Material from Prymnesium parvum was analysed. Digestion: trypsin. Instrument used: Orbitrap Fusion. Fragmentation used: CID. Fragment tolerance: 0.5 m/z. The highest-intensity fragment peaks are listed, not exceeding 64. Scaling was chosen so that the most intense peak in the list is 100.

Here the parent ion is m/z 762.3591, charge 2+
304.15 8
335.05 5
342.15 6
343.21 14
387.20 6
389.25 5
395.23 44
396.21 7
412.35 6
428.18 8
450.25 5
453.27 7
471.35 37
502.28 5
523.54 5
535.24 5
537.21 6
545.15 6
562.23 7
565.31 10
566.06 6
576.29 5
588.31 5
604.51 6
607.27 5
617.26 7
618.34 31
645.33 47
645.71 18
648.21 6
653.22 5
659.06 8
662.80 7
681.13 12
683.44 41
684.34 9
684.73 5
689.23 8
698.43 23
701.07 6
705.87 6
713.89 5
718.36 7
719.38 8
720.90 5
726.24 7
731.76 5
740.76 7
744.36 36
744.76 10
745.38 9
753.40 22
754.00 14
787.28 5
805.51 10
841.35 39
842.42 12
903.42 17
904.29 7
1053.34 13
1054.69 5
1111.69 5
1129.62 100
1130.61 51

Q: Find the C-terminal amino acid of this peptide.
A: Lysine, i.e. K.

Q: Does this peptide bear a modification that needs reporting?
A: Affirmative: carbamidomethylation on C3.

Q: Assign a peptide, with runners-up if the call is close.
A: YAC[Carbamidomethyl]PEGYPDKPVK
Est. probability: 0.99
Lower-ranked matches: none

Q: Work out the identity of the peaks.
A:
  343.21 y3
  471.35 y4
  683.44 y6
  903.42 y8
  1129.62 y10
  565.31 y10(2+)
  645.33 y11(2+)
  681.13 y12(2+)
  395.23 b3
  841.35 b7
  1053.34 b9
  453.27 y4-H2O
  1111.69 y10-H2O
  753.40 parent-H2O(2+)
  396.21 b3 isotope
  684.34 y6 isotope
  842.42 b7 isotope
  904.29 y8 isotope
  1130.61 y10 isotope

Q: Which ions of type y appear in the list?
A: y3, y4, y6, y8, y10, y11 and y12.

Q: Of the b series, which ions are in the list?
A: b3, b7 and b9.